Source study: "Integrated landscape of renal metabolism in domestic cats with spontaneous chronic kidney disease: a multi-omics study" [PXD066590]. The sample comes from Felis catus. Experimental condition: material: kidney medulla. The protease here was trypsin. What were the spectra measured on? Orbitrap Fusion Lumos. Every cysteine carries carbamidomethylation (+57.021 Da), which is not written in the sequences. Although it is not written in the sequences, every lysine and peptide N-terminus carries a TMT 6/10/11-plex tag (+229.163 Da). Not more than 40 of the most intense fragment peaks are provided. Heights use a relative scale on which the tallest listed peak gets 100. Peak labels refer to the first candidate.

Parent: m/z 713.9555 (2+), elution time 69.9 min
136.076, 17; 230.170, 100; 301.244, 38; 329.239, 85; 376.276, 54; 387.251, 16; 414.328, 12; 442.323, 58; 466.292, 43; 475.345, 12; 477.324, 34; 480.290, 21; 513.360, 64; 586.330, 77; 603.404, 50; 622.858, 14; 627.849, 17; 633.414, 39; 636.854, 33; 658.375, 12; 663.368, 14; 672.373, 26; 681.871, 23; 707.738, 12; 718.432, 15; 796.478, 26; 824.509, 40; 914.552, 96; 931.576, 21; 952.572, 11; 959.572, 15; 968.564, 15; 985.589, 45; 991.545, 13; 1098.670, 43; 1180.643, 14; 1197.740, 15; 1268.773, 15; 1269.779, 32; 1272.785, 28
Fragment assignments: 230.170 (whole tag), 301.244 (a1), 329.239 (b1), 376.276 (y1), 414.328 (a2), 442.323 (b2), 475.345 (y2), 513.360 (b3), 603.404 (y3), 718.432 (y4), 824.509 (b6), 914.552 (y6), 952.572 (b7), 968.564 (y7-17), 985.589 (y7), 1098.670 (y8)
Shortlist:
* VIAPVDQVK [0.99]
Chemical formula: C60[13C]8H117N13[15N]2O17
Calculated mass: 1425.8961 Da
Matched intensity: 56%
Protein: Platelet endothelial cell adhesion molecule (PECAM1, A0ABI7ZV61)
Position in protein: 496-504
Protein's organism: Felis catus
Measured neutral mass: 1425.896 Da
Residues the ladder does not order: P4-V5